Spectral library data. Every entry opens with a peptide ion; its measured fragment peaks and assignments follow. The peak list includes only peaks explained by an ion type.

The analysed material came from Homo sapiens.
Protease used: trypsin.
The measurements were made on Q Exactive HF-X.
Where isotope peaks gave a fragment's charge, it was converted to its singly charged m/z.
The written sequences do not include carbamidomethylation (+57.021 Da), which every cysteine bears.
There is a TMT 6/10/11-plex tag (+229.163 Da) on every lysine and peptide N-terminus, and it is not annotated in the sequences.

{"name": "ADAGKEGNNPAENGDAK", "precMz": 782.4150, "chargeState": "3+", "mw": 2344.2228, "mz_values": [102.0552, 141.1026, 169.0977, 230.1711, 273.2133, 301.2085, 376.2769, 416.2357, 447.3143, 487.2724, 562.3433, 619.3636, 733.4072, 862.4495, 901.5541, 933.4907, 1002.6019, 1030.5380, 1030.5983, 1144.5804, 1173.6696, 1201.6609, 1287.7101, 1298.6777, 1315.7046, 1412.7577, 1455.8013, 1483.7948, 1584.8470, 1612.8385, 1726.8846, 1858.9720, 1898.9323, 2345.2427], "intensity_values": [4, 3, 4, 62, 7, 7, 17, 30, 55, 4, 4, 14, 18, 12, 5, 8, 4, 27, 11, 5, 9, 21, 20, 7, 58, 10, 7, 11, 3, 11, 6, 3, 16, 100], "assignment": ["imm E", "internal-PA-CO", "internal-PA", "intact tag", "a1", "b1", "y1", "b2", "y2", "b3", "y3", "y4", "y5", "y6", "b5", "y7", "a6", "y8", "b6", "y9", "a8", "b8", "a9", "b9-NH3", "b9", "b10", "a11", "b11", "a12", "b12", "b13", "y14", "b15", "parent"]}
Certainty: 99%

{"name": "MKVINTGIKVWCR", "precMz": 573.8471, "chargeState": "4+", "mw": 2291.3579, "mz_values": [112.0872, 158.0929, 159.0923, 175.1196, 230.1711, 318.1237, 718.4709, 789.5446, 817.5396, 902.6288, 930.6243, 1044.6680, 1202.7369, 1673.0811, 1772.1501], "intensity_values": [7, 12, 9, 50, 100, 5, 12, 14, 16, 7, 10, 11, 11, 23, 11], "assignment": ["imm R-NH3", "y1-NH3", "imm W", "y1", "intact tag", "y2-NH3", "b2", "a3", "b3", "a4", "b4", "b5", "b7", "b9", "b10"]}
Certainty: 99%

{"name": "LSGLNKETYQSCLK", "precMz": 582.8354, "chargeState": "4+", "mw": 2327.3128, "mz_values": [101.0711, 102.0551, 133.0433, 136.0760, 230.1708, 315.2602, 343.2549, 376.2766, 430.2873, 472.3081, 487.3088, 489.3609, 572.3979, 600.3948, 649.3917, 736.4241, 1043.7012, 1071.6947, 1172.7440, 1200.7366, 1273.7903, 1283.7745, 1301.7860, 1436.8561, 1464.8507], "intensity_values": [9, 6, 10, 47, 100, 11, 15, 78, 6, 4, 35, 42, 5, 11, 15, 24, 12, 37, 19, 43, 15, 31, 40, 18, 12], "assignment": ["imm Q", "imm E", "imm C(cam)", "imm Y", "intact tag", "a1", "b1", "y1", "b2", "internal-NK", "b3", "y2", "a4", "b4", "y3", "y4", "a6", "b6", "a7", "b7", "a8", "b8-H2O", "b8", "a9", "b9"]}
Certainty: 99%

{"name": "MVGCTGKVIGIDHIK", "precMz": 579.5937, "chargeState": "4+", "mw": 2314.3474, "mz_values": [110.0714, 133.0432, 223.1558, 225.0987, 230.1708, 251.1499, 253.0938, 333.2164, 361.2114, 376.2766, 415.2873, 460.2799, 489.3609, 514.3565, 516.3350, 517.3017, 626.4200, 677.3330, 741.4471, 911.5555, 1024.6394, 1164.6680, 1192.6603, 1263.7340, 1291.7286, 1404.8134, 1461.8351, 1546.9257, 1574.9211, 1689.9467], "intensity_values": [87, 7, 9, 7, 82, 4, 11, 6, 12, 100, 5, 10, 60, 10, 5, 10, 34, 5, 13, 7, 4, 11, 53, 16, 39, 19, 31, 6, 7, 52], "assignment": ["imm H", "imm C(cam)", "internal-HI-CO", "internal-DH-CO", "intact tag", "internal-HI", "internal-DH", "a1", "b1", "y1", "internal-GK", "b2", "y2", "internal-GKV", "internal-TGK", "b3", "y3", "b4", "y4", "y6", "y7", "a7", "b7", "a8", "b8", "b9", "b10", "a11", "b11", "b12"]}
Certainty: 99%